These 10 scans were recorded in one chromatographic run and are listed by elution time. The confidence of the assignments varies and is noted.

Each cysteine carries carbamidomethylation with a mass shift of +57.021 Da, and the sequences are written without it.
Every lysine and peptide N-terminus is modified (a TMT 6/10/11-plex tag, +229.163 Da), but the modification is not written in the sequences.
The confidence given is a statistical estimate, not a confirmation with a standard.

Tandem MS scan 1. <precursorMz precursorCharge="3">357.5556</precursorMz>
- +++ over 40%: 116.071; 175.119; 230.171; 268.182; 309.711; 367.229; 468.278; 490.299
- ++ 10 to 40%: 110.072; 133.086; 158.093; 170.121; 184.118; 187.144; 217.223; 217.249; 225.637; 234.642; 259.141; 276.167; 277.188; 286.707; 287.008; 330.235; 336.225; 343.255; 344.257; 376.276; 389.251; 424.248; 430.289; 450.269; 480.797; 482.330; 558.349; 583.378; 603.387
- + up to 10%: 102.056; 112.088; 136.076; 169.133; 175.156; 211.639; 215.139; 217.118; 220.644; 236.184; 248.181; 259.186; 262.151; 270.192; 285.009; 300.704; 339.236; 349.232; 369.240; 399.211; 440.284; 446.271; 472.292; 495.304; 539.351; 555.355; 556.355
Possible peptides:
* HTITLTR (almost certain)
Error: +0.3 ppm
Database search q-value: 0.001
Specificity: one end was not made by the enzyme
Stretches of unproven order: none
Peak identities: 175.119 = y1+; 276.167 = y2+; 389.251 = y3+; 490.299 = y4+; 603.387 = y5+; 367.229 = b1+; 184.118 = b1++; 468.278 = b2+; 234.642 = b2++; 158.093 = y1-NH3+; 259.141 = y2-NH3+; 472.292 = y4-H2O+; 450.269 = b2-H2O+; 225.637 = b2-H2O++; 339.236 = a1+; 440.284 = a2+; 110.072 = imm(H); 112.088 = imm(R-NH3); 230.171 = whole tag

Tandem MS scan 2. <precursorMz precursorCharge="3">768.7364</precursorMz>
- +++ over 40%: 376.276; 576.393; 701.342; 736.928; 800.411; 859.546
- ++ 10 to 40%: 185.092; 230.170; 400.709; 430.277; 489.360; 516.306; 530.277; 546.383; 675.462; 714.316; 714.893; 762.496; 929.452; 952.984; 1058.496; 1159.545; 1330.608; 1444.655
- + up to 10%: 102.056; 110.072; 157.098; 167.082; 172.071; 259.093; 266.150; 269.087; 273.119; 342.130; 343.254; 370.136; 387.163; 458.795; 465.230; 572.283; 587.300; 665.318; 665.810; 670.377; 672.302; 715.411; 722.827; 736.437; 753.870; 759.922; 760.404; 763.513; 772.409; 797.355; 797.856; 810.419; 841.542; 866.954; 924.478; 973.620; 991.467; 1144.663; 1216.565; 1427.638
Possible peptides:
* GGGEGNVEETGNNPSVSLK selected as M+1 (almost certain)
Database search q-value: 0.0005
Taxon: Rattus norvegicus
Stretches of unproven order: G1-E4
Peak identities: 376.276 = y1+; 489.360 = y2+; 576.393 = y3+; 675.462 = y4+; 762.496 = y5+; 859.546 = y6+; 430.277 = y6++; 1144.663 = y9+; 530.277 = b4+; 587.300 = b5+; 701.342 = b6+; 800.411 = b7+; 929.452 = b8+; 1058.496 = b9+; 1159.545 = b10+; 1216.565 = b11+; 1330.608 = b12+; 1444.655 = b13+; 841.542 = y6-H2O+; 1427.638 = b13-NH3+; 157.098 = PS-CO internal; 167.082 = PS-H2O internal; 172.071 = GN internal; 185.092 = PS internal; 259.093 = EE internal; 273.119 = TGN internal; 387.163 = TGNN internal; 102.056 = imm(E); 230.170 = whole tag

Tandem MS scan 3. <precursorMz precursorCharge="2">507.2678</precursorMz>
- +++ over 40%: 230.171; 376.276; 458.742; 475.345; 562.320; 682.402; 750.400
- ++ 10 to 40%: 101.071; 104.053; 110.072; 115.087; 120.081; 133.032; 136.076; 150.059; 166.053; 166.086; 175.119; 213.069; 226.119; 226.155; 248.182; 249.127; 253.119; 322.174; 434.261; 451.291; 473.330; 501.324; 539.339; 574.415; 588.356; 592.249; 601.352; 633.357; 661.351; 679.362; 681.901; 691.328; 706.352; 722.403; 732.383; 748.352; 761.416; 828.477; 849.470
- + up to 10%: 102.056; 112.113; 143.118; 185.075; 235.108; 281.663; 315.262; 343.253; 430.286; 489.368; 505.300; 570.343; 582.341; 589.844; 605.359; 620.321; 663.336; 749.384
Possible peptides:
* GFQAQSF (about even)
Peak identities: 166.086 = y1+; 253.119 = y2+; 434.261 = b2+; 562.320 = b3+; 633.357 = b4+; 761.416 = b5+; 235.108 = y2-H2O+; 605.359 = a4+; 101.071 = imm(Q); 120.081 = imm(F); 230.171 = whole tag

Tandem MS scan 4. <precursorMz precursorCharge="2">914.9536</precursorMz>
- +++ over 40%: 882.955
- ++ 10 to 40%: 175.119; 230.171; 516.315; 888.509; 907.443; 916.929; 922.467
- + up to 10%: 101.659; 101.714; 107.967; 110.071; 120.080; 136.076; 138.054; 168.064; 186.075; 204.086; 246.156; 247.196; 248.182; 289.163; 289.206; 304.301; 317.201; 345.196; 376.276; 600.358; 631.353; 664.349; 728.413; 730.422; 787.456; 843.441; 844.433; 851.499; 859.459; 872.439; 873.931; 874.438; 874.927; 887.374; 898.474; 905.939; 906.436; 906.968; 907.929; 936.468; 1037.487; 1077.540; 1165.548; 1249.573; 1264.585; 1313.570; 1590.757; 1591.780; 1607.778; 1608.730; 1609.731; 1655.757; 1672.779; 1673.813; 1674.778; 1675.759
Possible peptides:
* SM(+15.99)TVQDYQDLIDR (almost certain)
Error: +2.8 ppm
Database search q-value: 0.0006
Taxon: Rattus norvegicus
Specificity: one end was not made by the enzyme
Stretches of unproven order: M2-V4, Y7-Q8, L10-D12
Peak identities: 175.119 = y1+; 516.315 = y4+; 631.353 = y5+; 922.467 = y7+; 1037.487 = y8+; 1165.548 = y9+; 317.201 = b1+; 664.349 = b4+; 907.443 = b6+; 1313.570 = b9+; 600.358 = b4-CH4SO+; 728.413 = b5-CH4SO+; 843.441 = b6-CH4SO+; 289.206 = a1+; 882.955 = parent-CH4SO++; 905.939 = parent-H2O++; 906.436 = parent-NH3++; 136.076 = imm(Y); 230.171 = whole tag

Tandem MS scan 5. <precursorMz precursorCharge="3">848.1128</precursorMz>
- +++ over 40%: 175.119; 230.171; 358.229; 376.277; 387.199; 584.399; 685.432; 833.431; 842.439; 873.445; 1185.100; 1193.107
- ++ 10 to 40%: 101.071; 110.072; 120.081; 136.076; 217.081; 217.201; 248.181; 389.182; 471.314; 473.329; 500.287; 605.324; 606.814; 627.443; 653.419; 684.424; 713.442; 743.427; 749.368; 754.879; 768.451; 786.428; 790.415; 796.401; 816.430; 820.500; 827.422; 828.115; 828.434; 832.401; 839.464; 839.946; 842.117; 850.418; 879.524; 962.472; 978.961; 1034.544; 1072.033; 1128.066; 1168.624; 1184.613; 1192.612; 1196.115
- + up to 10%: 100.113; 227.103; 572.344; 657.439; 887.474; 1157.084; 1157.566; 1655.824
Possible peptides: unknown

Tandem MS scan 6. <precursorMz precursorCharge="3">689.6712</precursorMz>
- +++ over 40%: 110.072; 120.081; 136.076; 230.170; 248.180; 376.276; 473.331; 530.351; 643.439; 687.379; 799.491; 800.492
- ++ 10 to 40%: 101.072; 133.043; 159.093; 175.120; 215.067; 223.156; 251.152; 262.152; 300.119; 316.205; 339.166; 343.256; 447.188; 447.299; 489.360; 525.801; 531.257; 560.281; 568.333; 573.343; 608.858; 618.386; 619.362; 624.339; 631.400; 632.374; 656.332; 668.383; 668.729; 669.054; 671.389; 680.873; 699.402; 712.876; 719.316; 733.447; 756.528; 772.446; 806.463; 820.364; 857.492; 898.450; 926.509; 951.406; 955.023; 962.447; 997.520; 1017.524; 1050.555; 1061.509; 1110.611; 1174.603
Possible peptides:
* ITENIGCVMTGMT(-18.01)ADSR (less likely)
* ITENIGCVMTGMTAD(-18.01)SR (less likely)
Positional isomers that this scan does not fully resolve.
Peak identities for the leading candidate: 175.120 = y1+; 262.152 = y2+; 531.257 = y5+; 719.316 = y7+; 820.364 = y8+; 951.406 = y9+; 343.256 = b1+; 573.343 = b3+; 687.379 = b4+; 857.492 = b6+; 1017.524 = b7+; 133.043 = imm(C(cam)); 230.170 = whole tag

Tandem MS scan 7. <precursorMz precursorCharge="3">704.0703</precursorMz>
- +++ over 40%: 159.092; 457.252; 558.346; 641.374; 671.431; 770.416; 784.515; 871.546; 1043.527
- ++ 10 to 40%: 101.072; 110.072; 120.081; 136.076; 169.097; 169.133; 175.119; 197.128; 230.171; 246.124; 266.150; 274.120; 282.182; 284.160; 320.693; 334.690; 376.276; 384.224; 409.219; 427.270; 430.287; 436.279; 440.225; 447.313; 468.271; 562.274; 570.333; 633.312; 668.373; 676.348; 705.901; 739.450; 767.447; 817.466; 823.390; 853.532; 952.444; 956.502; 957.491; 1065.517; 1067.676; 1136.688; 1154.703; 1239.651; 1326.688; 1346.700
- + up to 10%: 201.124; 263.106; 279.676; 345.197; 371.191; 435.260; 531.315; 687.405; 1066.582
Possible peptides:
* SIQLISPVSWEAIPNAR (almost certain)
Error: +5.0 ppm
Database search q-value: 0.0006
Specificity: one end was not made by the enzyme
Stretches of unproven order: S1-I2, P7-V8, P14-A16
Peak identities: 175.119 = y1+; 457.252 = y4+; 570.333 = y5+; 641.374 = y6+; 770.416 = y7+; 956.502 = y8+; 1043.527 = y9+; 1239.651 = y11+; 1326.688 = y12+; 430.287 = b2+; 558.346 = b3+; 671.431 = b4+; 784.515 = b5+; 871.546 = b6+; 1067.676 = b8+; 1154.703 = b9+; 440.225 = y4-NH3+; 853.532 = b6-H2O+; 1136.688 = b9-H2O+; 169.133 = PV-CO internal; 197.128 = PV internal; 201.124 = IS internal; 246.124 = SW-CO internal; 266.150 = SPV-H2O internal; 274.120 = SW internal; 282.182 = AIP internal; 284.160 = SPV internal; 371.191 = SPVS internal; 101.072 = imm(Q); 159.092 = imm(W); 230.171 = whole tag

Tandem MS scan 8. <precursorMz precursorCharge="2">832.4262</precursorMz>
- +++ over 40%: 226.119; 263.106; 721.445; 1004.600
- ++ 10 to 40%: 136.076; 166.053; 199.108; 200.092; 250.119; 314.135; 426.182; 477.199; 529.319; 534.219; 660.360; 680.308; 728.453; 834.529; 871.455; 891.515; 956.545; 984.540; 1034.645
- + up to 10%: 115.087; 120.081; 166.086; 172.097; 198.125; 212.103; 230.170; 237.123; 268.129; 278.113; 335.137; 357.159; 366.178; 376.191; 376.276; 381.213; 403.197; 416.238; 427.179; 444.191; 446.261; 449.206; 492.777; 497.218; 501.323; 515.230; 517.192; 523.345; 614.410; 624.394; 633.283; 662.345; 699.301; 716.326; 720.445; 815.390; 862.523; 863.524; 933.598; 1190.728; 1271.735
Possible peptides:
* GEIMPNIPQMSAF (almost certain)
Error: +4.0 ppm
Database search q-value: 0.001
Taxon: Escherichia coli
Specificity: one end was not made by the enzyme
Stretches of unproven order: G1-E2, P5-N6, P8-S11
Peak identities: 166.086 = y1+; 237.123 = y2+; 680.308 = y6+; 416.238 = b2+; 529.319 = b3+; 660.360 = b4+; 871.455 = b6+; 984.540 = b7+; 501.323 = a3+; 956.545 = a7+; 120.081 = imm(F); 230.170 = whole tag

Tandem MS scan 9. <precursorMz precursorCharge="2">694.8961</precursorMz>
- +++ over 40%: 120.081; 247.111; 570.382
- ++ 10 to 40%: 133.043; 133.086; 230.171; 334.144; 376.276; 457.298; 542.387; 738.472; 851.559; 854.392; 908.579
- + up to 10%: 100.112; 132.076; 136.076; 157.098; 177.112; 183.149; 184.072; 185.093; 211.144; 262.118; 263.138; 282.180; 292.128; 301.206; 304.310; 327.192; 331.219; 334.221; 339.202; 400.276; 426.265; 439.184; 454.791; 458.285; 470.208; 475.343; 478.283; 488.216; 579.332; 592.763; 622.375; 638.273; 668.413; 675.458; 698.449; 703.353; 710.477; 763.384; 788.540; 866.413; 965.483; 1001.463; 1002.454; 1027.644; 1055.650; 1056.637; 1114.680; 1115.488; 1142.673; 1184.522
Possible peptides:
* AVGIPALGFSPM (almost certain)
Error: +2.9 ppm
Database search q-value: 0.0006
Specificity: one end was not made by the enzyme
Stretches of unproven order: P5-A6, P11-M12
Peak identities: 247.111 = y2+; 334.144 = y3+; 301.206 = b1+; 400.276 = b2+; 457.298 = b3+; 570.382 = b4+; 738.472 = b6+; 851.559 = b7+; 908.579 = b8+; 1055.650 = b9+; 1142.673 = b10+; 542.387 = a4+; 710.477 = a6+; 1114.680 = a10+; 157.098 = VG internal; 183.149 = IP-CO internal; 185.093 = SP internal; 211.144 = IP internal; 282.180 = IPA internal; 292.128 = GFS internal; 339.202 = GIPA internal; 120.081 = imm(F); 230.171 = whole tag

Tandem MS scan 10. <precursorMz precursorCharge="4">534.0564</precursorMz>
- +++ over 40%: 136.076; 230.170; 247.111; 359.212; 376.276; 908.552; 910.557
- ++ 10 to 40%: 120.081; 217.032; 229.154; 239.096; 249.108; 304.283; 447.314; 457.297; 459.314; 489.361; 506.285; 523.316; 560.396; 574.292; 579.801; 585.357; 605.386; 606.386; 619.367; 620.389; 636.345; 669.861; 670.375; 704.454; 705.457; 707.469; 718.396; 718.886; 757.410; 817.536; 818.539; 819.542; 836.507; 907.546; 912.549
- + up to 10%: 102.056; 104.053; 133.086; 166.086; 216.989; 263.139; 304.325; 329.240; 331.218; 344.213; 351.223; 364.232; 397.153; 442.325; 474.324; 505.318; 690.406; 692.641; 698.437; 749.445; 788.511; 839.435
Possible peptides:
* NLQIPPEDLIEMLK and a sodium ion in place of a proton (+21.982 Da), position not fixed by the fragments (highly likely)
Taxon: Rattus norvegicus
Peak identities: 376.276 = y1+; 489.361 = y2+; 749.445 = y4+; 669.861 = y9++; 718.396 = y10++; 344.213 = b1+; 457.297 = b2+; 585.357 = b3+; 698.437 = b4+; 102.056 = imm(E); 104.053 = imm(M); 230.170 = whole tag

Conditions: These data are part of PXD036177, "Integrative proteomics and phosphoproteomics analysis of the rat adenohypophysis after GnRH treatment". The sample analysed here came from Rattus norvegicus. The study asks how gonadotropin-releasing hormone (GnRH) stimulation changes protein abundance and protein phosphorylation in the rat adenohypophysis, in relation to FSH synthesis and secretion. Male rats received a GnRH analog (gonadorelin) or served as negative controls, three pooled replicates per group. Samples were TMT-labelled, combined, fractionated by high-pH HPLC and analysed for the proteome and an IMAC-enriched phosphoproteome. Sample conditions: material: adenohypophysis; multiplexed conditions: negative control and GnRH (gonadorelin) treated. Digestion enzyme: trypsin. Spectra from Q Exactive HF, fragmentation method HCD.